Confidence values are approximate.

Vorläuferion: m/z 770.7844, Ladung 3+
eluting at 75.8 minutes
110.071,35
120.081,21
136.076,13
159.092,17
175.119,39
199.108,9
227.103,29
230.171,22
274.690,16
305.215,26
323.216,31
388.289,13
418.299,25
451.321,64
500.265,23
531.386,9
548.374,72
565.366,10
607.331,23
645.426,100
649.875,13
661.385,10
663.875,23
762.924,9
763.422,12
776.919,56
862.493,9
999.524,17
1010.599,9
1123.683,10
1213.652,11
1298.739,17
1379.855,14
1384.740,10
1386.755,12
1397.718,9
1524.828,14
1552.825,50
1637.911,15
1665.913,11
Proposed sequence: [TMTpro]-YYRPDLTIPEIPPK[TMTpro], probability 0.99
PTMs: a TMTpro tag on the N-terminus and a TMTpro tag on K14 | Precursor mass error: +1.4 ppm | Share of listed intensity explained: 62% | Bonds covered: 7 of 13 | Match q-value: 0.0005 | Taxon: Homo sapiens | Observed mass: 2309.331 Da | Order not shown by the fragments: Y1-D5, L6-T7, P9-E10
Fragment annotation:
645.426  y3
548.374  y2
451.321  y1
776.919  b10^2
1552.825  b10
323.216  y3^2
227.103  int(PE)
305.215  whole tag
500.265  b5^2
663.875  b8^2
607.331  b7^2
999.524  b5
274.690  y2^2
136.076  imm. Y
1213.652  b7
1665.913  b11
199.108  int(PE-28)

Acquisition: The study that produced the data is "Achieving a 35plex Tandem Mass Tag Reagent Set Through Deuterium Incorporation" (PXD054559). The sample derives from Homo sapiens. Sample details: material: cells. The peptides come from proteins digested with trypsin. Ion dissociation was performed by HCD.